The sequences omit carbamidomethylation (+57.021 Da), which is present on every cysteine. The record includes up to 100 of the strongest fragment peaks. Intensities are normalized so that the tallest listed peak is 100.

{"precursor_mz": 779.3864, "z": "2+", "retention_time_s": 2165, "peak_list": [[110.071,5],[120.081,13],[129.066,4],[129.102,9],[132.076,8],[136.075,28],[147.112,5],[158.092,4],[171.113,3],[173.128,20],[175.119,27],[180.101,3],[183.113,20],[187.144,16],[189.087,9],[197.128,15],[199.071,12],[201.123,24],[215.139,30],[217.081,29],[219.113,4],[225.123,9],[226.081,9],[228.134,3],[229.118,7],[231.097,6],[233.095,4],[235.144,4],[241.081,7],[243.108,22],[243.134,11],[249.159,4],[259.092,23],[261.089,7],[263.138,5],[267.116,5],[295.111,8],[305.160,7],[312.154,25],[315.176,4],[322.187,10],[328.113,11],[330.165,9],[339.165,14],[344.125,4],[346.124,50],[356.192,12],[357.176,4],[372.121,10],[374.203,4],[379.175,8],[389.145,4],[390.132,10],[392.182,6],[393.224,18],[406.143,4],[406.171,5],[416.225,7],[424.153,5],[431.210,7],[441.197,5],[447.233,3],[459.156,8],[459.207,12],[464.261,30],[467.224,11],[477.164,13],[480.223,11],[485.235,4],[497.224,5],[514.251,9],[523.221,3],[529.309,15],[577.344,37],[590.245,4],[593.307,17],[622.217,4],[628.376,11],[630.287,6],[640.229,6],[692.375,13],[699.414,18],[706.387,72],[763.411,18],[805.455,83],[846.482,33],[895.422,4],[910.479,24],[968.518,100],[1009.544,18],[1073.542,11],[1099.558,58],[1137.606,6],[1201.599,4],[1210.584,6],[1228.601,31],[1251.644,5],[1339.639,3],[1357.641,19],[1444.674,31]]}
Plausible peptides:
#1 EINQYFAVLTGM(ox)R (99%)
Modified residues: oxidation on M12
Molecular formula: C69H108N18O21S
Monoisotopic mass: 1556.7657 Da
Error: -4.8 ppm
Bonds covered: 10 of 12
Source protein: GMP synthase [glutamine-hydrolyzing] (guaA, A3DCD4)
Taxon: Acetivibrio thermocellus
Order not shown by the fragments: E1-I2, G11-M12
Explained peaks:
- F immonium, 120.081
- Y immonium, 136.075
- y1-17, 158.092
- y1, 175.119
- a2, 215.139
- b2-18, 225.123
- b2, 243.134
- y3-64, 315.176
- b3-18, 339.165
- b3, 357.176
- y3, 379.175
- y4-64, 416.225
- y8-17(2+), 447.233
- b4-18, 467.224
- y4, 480.223
- b4, 485.235
- y5-64, 529.309
- y5, 593.307
- y6-64, 628.376
- b5-18, 630.287
- y6, 692.375
- y7-64, 699.414
- y7, 763.411
- y8-64, 846.482
- y8, 910.479
- y9-64, 1009.544
- y9, 1073.542
- y10-64, 1137.606
- y10, 1201.599
- y11-64, 1251.644

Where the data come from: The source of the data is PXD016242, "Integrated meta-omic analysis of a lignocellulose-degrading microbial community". Sample details: organism: SEM1b microbial consortium (Ruminiclostridium thermocellum, Coprothermobacter proteolyticus, Methanothermobacter thermautotrophicus and others); material: cells from culture; medium: spruce cellulose medium; time: 18 h. Digestion was done with trypsin. Instrument = Q Exactive; fragmentation = HCD.